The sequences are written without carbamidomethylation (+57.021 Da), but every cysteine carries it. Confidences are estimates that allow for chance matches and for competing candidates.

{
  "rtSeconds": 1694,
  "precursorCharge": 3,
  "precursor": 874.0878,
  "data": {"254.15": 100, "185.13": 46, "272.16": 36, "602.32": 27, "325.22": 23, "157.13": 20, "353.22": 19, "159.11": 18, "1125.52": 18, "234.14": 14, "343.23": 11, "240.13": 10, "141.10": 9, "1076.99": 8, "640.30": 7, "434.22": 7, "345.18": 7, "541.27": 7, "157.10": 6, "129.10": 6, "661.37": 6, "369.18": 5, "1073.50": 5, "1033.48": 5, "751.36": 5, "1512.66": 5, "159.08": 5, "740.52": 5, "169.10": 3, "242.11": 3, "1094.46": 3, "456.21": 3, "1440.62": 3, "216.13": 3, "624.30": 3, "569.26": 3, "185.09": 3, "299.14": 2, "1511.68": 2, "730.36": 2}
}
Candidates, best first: unidentified
Measured neutral mass: 2619.242 Da

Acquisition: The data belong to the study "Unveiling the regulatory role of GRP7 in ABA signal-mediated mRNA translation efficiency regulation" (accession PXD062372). Taxonomy: Arabidopsis thaliana. Anti-FLAG immunoprecipitation from three-day-old seedlings; elution in SDS buffer, Coomassie gel, in-gel DTT reduction, iodoacetamide alkylation, trypsin digestion, acetonitrile peptide extraction; nanoLC-MS/MS on Q Exactive. Recorded for this sample: material: seedlings, 3 days old; strain: Col-0; genotype: pACTIN2::FLAG-eL18y transgenic; extract: anti-FLAG immunoprecipitate; method: in-gel digest, nanoLC-MS/MS Q Exactive. Proteolysis was carried out with trypsin. Fragmentation type: HCD.